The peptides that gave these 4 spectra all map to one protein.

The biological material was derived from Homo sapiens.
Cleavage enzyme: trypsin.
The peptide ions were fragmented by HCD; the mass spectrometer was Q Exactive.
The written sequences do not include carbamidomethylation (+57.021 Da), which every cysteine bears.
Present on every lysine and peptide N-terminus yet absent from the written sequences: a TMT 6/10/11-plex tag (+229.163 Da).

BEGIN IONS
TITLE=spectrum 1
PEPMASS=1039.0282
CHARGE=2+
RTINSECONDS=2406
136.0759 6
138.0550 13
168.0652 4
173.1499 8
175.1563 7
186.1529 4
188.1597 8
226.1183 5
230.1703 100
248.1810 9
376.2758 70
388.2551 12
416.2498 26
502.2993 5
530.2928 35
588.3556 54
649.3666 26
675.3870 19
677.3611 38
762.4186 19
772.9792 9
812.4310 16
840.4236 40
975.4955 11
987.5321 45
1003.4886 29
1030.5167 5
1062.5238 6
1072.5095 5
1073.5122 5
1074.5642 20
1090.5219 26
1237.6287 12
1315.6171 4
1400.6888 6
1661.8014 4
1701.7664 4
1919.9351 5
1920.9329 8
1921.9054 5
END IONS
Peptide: WNFYYSPQSSPDK [confident]
Peak labels: 136.0759 [Imm-Y]; 226.1183 [internal PQ]; 230.1703 [tag ion]; 376.2758 [y1+]; 388.2551 [a1+]; 416.2498 [b1+]; 502.2993 [a2+]; 530.2928 [b2+]; 588.3556 [y3+]; 649.3666 [a3+]; 675.3870 [y4+]; 677.3611 [b3+]; 762.4186 [y5+]; 812.4310 [a4+]; 840.4236 [b4+]; 975.4955 [a5+]; 987.5321 [y7+]; 1003.4886 [b5+]; 1030.5167 [parent-NH3++]; 1062.5238 [a6+]; 1072.5095 [b6-H2O+]; 1073.5122 [b6-H2O+ iso1]; 1074.5642 [y8+]; 1090.5219 [b6+]; 1237.6287 [y9+]; 1400.6888 [y10+]; 1661.8014 [y12+]; 1701.7664 [b12+]

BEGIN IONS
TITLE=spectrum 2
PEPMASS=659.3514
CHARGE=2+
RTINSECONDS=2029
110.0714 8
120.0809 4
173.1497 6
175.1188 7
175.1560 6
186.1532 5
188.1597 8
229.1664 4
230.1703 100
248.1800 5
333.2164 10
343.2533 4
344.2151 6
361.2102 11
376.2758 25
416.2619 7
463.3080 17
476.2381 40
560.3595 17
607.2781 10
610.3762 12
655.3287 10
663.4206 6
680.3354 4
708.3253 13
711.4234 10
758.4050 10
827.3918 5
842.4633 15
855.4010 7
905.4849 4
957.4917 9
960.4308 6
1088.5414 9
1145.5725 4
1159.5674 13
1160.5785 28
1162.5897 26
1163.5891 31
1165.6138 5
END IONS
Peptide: MDMTFSK [confident]
Peak labels: 120.0809 [Imm-F]; 230.1703 [tag ion]; 333.2164 [a1+]; 361.2102 [b1+]; 376.2758 [y1+]; 463.3080 [y2+]; 476.2381 [b2+]; 607.2781 [b3+]; 610.3762 [y3+]; 680.3354 [a4+]; 708.3253 [b4+]; 711.4234 [y4+]; 842.4633 [y5+]; 855.4010 [b5+]; 957.4917 [y6+]

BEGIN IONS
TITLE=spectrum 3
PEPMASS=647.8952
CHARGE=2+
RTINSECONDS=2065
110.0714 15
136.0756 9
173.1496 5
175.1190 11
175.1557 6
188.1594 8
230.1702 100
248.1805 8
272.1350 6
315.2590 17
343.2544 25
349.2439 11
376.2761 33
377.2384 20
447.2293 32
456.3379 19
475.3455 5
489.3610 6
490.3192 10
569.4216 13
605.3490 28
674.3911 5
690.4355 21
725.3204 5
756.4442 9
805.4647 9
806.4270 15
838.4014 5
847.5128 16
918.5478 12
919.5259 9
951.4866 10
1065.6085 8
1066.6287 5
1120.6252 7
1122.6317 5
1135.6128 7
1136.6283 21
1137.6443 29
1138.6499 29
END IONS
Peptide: FLDSNIK [confident]
Peak labels: 230.1702 [tag ion]; 349.2439 [a1+]; 376.2761 [y1+]; 377.2384 [b1+]; 489.3610 [y2+]; 490.3192 [b2+]; 605.3490 [b3+]; 690.4355 [y4+]; 805.4647 [y5+]; 806.4270 [b5+]; 918.5478 [y6+]
Probably co-isolated: LLIYDASNR [z=2] - 175.1190 [y1+]; 447.2293 [y4+]; 456.3379 [b2+]; 569.4216 [b3+]; 725.3204 [y6+]; 838.4014 [y7+]; 847.5128 [b5+]; 951.4866 [y8+]

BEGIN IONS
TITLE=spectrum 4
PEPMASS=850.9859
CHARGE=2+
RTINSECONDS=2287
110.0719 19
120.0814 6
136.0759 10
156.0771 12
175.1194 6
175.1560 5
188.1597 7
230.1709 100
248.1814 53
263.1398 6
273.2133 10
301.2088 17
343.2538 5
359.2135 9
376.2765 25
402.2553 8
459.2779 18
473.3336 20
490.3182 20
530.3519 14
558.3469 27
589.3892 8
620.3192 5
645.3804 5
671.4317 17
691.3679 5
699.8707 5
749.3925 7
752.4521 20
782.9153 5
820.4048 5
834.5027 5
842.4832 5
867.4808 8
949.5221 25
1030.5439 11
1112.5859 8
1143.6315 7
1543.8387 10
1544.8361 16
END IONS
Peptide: ATGVLYDYVNK [confident]
Peak labels: 136.0759 [Imm-Y]; 230.1709 [tag ion]; 263.1398 [internal YV]; 273.2133 [a1+]; 301.2088 [b1+]; 376.2765 [y1+]; 402.2553 [b2+]; 459.2779 [b3+]; 490.3182 [y2+]; 530.3519 [a4+]; 558.3469 [b4+]; 589.3892 [y3+]; 671.4317 [b5+]; 752.4521 [y4+]; 834.5027 [b6+]; 867.4808 [y5+]; 949.5221 [b7+]; 1030.5439 [y6+]; 1112.5859 [b8+]; 1143.6315 [y7+]

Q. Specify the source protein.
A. Apolipoprotein B-100 (APOB, P04114).